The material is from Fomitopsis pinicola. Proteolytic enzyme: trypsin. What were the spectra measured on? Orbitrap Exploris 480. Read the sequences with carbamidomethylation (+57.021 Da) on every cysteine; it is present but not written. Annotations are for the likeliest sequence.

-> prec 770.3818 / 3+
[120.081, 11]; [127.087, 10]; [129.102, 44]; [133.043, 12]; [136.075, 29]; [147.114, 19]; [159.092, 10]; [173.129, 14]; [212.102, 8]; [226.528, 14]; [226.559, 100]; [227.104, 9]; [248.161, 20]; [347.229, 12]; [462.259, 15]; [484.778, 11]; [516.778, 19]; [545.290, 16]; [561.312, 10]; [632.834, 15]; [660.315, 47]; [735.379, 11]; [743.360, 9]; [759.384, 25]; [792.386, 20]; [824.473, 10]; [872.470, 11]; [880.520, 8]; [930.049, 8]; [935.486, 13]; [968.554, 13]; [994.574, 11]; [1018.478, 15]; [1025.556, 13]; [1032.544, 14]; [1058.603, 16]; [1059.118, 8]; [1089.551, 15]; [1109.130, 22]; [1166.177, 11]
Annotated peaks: 147.114: y1; 248.161: y2; 347.229: y3; 462.259: y4; 935.486: y8; 1032.544: y9; 516.778: y9(2+); 1089.551: y10; 545.290: y10(2+); 759.384: y14(2+); 735.379: b5; 792.386: b6; 1018.478: b8; 129.102: y1-18; 484.778: y9-64(2+); 120.081: immonium F; 133.043: immonium C(cam); 159.092: immonium W
Sequence: KIWCFGPETTGPNM[Oxidation]LVDVTK [0.99]
PTMs: oxidation on M14; Chemical formula: C103H161N25O31S2; Precursor mass error: +0.2 ppm; Intensity explained: 43%; Observed mass: 2308.124 Da